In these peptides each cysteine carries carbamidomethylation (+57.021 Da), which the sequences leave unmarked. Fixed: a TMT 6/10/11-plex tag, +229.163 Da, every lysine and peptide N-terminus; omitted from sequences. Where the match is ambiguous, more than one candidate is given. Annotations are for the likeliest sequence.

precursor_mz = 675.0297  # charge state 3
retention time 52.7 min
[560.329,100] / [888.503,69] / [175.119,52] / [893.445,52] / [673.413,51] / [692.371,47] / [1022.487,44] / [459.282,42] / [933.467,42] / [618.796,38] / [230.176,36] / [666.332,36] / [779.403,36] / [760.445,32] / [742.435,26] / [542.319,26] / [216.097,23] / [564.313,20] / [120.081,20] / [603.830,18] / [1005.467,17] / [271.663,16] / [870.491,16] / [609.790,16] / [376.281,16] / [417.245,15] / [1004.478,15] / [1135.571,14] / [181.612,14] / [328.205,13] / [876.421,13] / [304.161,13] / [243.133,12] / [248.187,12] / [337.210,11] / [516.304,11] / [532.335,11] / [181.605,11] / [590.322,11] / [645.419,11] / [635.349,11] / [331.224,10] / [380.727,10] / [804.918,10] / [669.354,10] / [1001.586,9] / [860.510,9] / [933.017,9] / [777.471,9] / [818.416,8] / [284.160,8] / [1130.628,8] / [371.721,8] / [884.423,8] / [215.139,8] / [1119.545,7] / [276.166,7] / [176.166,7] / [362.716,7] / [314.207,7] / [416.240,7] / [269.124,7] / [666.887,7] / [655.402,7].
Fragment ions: y1 (175.12); y2 (304.16); y3 (417.25); y4 (564.31); y5 (635.35); y6 (692.37); y7 (779.40); y8 (893.45); y9 (1022.49); y10 (1135.57); b3 (560.33); b4 (673.41); b5 (760.45); b6 (888.50); b7 (1001.59); b8 (1130.63); y8-NH3 (876.42); y9-H2O (1004.48); y9-NH3 (1005.47); b3-H2O (542.32); b4-H2O (655.40); b5-H2O (742.44); b6-H2O (870.49); parent-NH3(3+) (669.35); internal TL (215.14); internal SQ (216.10); internal LE (243.13); imm. F (120.08)
Ranked matches:
* TQTLSQLENSGAFIER: secure, 99%
PTMs: only the fixed ones | Matched intensity: 60% | Cleavages seen: 13 of 15 | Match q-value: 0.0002 | Source protein: Glycine dehydrogenase (decarboxylating) (gcvP, Q8XD33) | Position in protein: 2-17 | Taxon: Escherichia coli | Neutral mass: 2022.067 Da | Stretches of unproven order: T1-T3

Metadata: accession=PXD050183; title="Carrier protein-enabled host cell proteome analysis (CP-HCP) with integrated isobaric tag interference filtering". The sample was sourced from Escherichia coli. DH5-alpha E. coli grown in LB, lysed, trypsin-digested, TMT-labelled and multiplexed with varying carrier proteome and BSA; analysed on Orbitrap Fusion by data-dependent MS2 or SPS-MS3 with real-time search. Protease: trypsin. The peptide ions were fragmented by HCD; the mass spectrometer was Orbitrap Fusion.